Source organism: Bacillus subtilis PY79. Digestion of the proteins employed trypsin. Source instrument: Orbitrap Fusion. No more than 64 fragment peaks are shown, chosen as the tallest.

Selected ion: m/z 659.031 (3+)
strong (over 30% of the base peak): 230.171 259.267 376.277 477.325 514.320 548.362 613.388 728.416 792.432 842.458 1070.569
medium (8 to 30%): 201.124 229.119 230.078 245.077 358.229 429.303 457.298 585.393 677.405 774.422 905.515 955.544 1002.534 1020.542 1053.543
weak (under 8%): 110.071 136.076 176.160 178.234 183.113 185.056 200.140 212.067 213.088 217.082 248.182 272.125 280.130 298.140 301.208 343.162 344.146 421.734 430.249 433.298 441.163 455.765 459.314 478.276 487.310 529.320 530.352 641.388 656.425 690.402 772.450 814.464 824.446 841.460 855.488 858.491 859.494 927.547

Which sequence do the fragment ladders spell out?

A precursor at m/z 659.031 with charge 3+ means a neutral mass of 1974.071 Da.

y ions, from the C-terminus, starting at water plus a proton (19.018):
y1 376.277: +357.259 = K(+229.16)
y2 477.325: +101.048 = T
y3 548.362: +71.037 = A
y4 677.405: +129.043 = E
y5 792.432: +115.027 = D
y6 905.515: +113.083 = L/I
y7 1020.542: +115.027 = D
Step from the final y ion to the whole peptide (MH+): 954.54 = an open gap

b ions: N-terminus first, starting mass one proton (1.007):
b1 301.208: +300.201 = A with the terminal +229.16
b2 358.229: +57.021 = G
b3 457.298: +99.069 = V
b4 514.320: +57.022 = G
b5 613.388: +99.068 = V
b6 728.416: +115.028 = D
b7 842.458: +114.042 = N
b8 955.544: +113.086 = L/I
b9 1070.569: +115.025 = D

[+229.1629]-AGVGVDNIDIDEATK[+229.1629] matches; calculated mass 1974.068 Da. Note that the steps do not separate L from I.

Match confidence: secure, 99%
Matched peaks:
- ID-CO internal, 201.124
- DE-CO internal, 217.082
- ID internal, 229.119
- DN internal, 230.078
- tag ion, 230.171
- DE internal, 245.077
- GVD internal, 272.125
- b1, 301.208
- DNI internal, 343.162
- DID internal, 344.146
- b2, 358.229
- y1, 376.277
- a3, 429.303
- b3, 457.298
- y2-H2O, 459.314
- y2, 477.325
- b4, 514.320
- y3-H2O, 530.352
- y3, 548.362
- a5, 585.393
- b5, 613.388
- y4, 677.405
- b6, 728.416
- y5-H2O, 774.422
- y5, 792.432
- a7, 814.464
- b7-H2O, 824.446
- b7, 842.458
- y6, 905.515
- a8, 927.547
- b8, 955.544
- y7-H2O, 1002.534
- y7, 1020.542
- b9-NH3, 1053.543
- b9, 1070.569